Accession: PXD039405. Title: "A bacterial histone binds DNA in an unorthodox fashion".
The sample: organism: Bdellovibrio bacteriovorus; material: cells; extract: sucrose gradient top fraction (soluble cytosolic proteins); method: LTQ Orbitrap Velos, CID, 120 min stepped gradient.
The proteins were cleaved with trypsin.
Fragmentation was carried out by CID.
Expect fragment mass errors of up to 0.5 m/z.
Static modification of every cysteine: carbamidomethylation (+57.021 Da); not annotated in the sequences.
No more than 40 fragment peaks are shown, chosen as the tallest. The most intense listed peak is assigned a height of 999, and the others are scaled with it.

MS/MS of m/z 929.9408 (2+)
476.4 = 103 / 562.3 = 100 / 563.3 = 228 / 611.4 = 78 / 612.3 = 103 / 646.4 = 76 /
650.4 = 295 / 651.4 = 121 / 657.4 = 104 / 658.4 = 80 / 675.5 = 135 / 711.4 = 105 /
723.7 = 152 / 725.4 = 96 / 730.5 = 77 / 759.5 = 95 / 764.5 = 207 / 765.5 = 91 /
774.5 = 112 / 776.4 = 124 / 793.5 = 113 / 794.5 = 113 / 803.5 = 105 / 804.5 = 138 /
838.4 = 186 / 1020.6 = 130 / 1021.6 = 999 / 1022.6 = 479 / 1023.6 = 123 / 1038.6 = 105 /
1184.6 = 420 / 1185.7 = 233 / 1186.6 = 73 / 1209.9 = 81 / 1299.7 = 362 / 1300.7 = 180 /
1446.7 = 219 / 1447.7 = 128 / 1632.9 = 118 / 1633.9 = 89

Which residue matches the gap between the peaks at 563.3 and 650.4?
Subtraction gives 87.1, which matches the residue mass of serine (S) (87.0).

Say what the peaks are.
y4 (476.4) | y5 (563.3) | y6 (650.4) | y7 (764.5) | y10 (1021.6) | y11 (1184.6) | y12 (1299.7) | y13 (1446.7) | y15 (1632.9) | b6 (675.5) | b7 (838.4) | b9 (1038.6) | y8-H2O (803.5) | b6-H2O (657.4) | b9-H2O (1020.6) | y6 13C (651.4) | y7 13C (765.5) | y10 13C (1022.6) | y11 13C (1185.7) | y12 13C (1300.7) | y13 13C (1447.7) | y15 13C (1633.9)

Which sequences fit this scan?
LLGEM[Oxidation]DYVTGNSSSELK (99%)

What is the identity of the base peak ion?
You are looking at y10 at m/z 1021.6, which corresponds to the last 10 residues (VTGNSSSELK), charge 1+.

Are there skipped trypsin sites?
There are none.